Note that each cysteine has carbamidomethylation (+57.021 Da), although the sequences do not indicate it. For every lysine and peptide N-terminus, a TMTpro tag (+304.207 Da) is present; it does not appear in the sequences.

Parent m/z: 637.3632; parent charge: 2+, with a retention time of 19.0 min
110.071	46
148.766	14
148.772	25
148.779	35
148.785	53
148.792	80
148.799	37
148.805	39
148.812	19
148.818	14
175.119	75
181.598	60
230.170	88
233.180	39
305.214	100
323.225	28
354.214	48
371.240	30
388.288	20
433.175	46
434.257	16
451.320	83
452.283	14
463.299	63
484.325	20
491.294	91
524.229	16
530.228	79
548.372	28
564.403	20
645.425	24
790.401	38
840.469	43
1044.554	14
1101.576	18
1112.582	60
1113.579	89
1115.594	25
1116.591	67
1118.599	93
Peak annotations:
* 175.119 = y1
* 305.214 = intact tag
* 354.214 = y3-NH3
* 371.240 = y3
* 434.257 = b1
* 484.325 = y4
* 790.401 = b5
* 840.469 = y8
Top hit: EGQGNLPVR [0.99]
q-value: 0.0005

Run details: Source species: Mus musculus. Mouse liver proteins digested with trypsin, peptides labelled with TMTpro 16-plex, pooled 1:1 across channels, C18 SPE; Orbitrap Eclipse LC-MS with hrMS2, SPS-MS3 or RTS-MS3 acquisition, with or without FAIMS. Experimental condition: material: liver; mixed channels: liver from 8 mouse strains (129S1/SvImJ, A/J, C57BL/6J, CAST/EiJ, NOD/ShiLtJ, NZO/HlLtJ, PWK/PhJ, WSB/EiJ). Digested with trypsin. Which instrument and fragmentation? Orbitrap Eclipse and HCD.